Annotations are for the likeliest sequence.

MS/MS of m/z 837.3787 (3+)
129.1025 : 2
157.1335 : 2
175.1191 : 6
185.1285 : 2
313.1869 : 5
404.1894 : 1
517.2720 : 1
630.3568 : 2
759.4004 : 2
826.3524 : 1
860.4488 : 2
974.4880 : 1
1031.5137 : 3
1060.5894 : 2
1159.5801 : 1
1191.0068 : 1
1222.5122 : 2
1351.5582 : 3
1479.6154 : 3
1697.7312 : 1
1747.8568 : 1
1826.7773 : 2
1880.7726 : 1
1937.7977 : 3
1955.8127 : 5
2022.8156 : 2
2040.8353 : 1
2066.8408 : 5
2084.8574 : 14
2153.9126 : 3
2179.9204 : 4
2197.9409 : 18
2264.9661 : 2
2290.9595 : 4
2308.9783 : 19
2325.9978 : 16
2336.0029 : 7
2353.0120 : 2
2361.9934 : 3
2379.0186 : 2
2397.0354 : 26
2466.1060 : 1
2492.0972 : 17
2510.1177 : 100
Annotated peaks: {"157.1335": "a2", "175.1191": "y1", "185.1285": "b2", "313.1869": "b3", "404.1894": "y3", "517.2720": "y4", "630.3568": "y5", "759.4004": "y6", "860.4488": "y7", "974.4880": "y8", "1031.5137": "y9", "1159.5801": "y10", "1222.5122": "b10", "1351.5582": "b11", "1479.6154": "b12", "1697.7312": "y14", "1826.7773": "y15", "1880.7726": "b16", "1937.7977": "y16-H2O", "1955.8127": "y16", "2066.8408": "y17-H2O", "2084.8574": "y17", "2179.9204": "y18-H2O", "2197.9409": "y18", "2308.9783": "y19-NH3", "2325.9978": "y19", "2336.0029": "b20", "2379.0186": "y20-H2O", "2397.0354": "y20", "2510.1177": "precursor"}
Top hit: IAQLEEELEEEQGNTELINDR with a calcium ion in place of two protons (+37.947 Da); the site is not settled, fairly high
Protein: Myosin-9 (MYH9, P35579)
Position in protein: 1731-1751
Taxon: Homo sapiens
Neutral mass: 2509.114 Da

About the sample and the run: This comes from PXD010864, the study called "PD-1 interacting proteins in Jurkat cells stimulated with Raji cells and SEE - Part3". The biological material was derived from Homo sapiens. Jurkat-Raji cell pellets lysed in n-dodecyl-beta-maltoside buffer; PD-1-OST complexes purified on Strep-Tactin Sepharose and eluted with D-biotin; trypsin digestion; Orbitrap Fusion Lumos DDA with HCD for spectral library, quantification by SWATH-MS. Conditions of this sample: strain: Jurkat T cells with Raji B cells; material: cell lysate; extract: Strep-Tactin affinity purification of PD-1 complexes. The sample was digested using trypsin. MS used: Orbitrap Fusion Lumos. Fragment peaks have been charge-reduced to 1+ wherever their charge could be determined.